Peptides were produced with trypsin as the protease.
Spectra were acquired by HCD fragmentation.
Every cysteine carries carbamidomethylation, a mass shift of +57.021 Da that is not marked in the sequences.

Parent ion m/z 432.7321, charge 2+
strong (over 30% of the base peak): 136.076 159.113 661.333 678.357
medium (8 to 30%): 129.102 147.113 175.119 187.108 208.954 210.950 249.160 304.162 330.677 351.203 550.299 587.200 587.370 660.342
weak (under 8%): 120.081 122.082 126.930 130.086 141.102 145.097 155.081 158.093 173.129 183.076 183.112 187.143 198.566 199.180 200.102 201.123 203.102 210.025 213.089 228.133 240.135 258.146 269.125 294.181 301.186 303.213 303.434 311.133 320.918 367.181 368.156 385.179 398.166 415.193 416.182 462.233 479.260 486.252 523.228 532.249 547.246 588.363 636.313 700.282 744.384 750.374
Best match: SVQAQGFK
Posterior probability: 0.99
Lower-ranked matches: none close
PTMs: none
Formula: C38H61N11O12
Calculated mass: 863.4501 Da
Matched intensity: 53%
Bond coverage: 6 of 7
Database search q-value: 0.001
Fragment assignments: 159.11 [a2], 678.36 [y6], 661.33 [y6-NH3], 129.10 [y1-H2O], 550.30 [y5], 187.11 [b2], 351.20 [y3], 147.11 [y1], 462.23 [y4-NH3], 130.09 [y1-NH3], 120.08 [immonium F], 294.18 [y2], 479.26 [y4], 228.13 [int VQ], 200.10 [int QA], 240.14 [y4 2+]